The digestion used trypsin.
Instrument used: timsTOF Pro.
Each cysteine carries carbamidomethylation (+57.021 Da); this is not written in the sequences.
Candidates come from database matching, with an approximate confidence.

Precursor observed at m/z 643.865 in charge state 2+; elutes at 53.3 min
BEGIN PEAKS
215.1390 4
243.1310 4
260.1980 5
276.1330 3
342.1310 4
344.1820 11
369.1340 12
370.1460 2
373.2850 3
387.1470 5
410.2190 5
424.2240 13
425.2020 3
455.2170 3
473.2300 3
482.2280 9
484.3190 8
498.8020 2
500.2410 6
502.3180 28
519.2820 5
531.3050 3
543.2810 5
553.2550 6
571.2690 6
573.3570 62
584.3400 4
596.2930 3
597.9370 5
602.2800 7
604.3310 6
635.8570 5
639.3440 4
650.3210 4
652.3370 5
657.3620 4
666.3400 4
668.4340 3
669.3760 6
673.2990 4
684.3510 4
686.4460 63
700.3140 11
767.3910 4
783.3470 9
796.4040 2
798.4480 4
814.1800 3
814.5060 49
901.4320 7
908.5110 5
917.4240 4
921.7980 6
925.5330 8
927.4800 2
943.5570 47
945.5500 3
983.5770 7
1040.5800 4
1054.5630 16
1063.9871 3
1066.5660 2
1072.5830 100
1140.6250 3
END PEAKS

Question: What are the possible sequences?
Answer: TLEEQIAELLK
Certainty: 99%
Alternatives: n/a

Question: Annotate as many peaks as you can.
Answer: b2 215.1390; y2 260.1980; b3 344.1820; y3 373.2850; b4-H2O 455.2170; b4 473.2300; y4-H2O 484.3190; y4 502.3180; y5 573.3570; y10-H2O²⁺ 584.3400; y6-H2O 668.4340; y6 686.4460; b7-H2O 767.3910; y7 814.5060; y8-H2O 925.5330; y8 943.5570; y9-H2O 1054.5630; y9 1072.5830; b10 1140.6250

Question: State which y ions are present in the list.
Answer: y2, y3, y4, y5, y6, y7, y8 and y9.